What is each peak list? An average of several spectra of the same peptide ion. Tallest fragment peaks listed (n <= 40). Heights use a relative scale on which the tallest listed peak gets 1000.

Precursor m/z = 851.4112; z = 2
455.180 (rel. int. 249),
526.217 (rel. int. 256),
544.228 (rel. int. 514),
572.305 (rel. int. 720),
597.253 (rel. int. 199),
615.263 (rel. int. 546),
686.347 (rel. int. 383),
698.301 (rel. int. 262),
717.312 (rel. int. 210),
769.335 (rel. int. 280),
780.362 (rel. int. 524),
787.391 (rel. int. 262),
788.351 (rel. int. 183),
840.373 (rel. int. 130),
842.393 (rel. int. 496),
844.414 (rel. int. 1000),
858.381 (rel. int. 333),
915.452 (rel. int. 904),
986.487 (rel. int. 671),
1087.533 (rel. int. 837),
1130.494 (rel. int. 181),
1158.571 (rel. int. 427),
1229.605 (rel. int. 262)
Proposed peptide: AASN[Deamidated]GAAATAAGTNPSVNR
P(correct): 99%
Calculated mass: 1700.8078 Da
Residues whose order the peaks leave open: S3-A6, P15-R19
Annotated peaks: 455.180 is b6-H2O, 526.217 is b7-H2O, 544.228 is b7, 572.305 is y5, 597.253 is b8-H2O, 615.263 is b8, 686.347 is y6, 698.301 is b9-H2O, 769.335 is b10-H2O, 780.362 is y17²⁺, 787.391 is y7, 840.373 is b11-H2O, 842.393 is prec-H2O²⁺, 844.414 is y8, 858.381 is b11, 915.452 is y9, 986.487 is y10, 1087.533 is y11, 1130.494 is b14, 1158.571 is y12, 1229.605 is y13

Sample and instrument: The sample was obtained from Zea mays. Fragmentation was carried out by CID.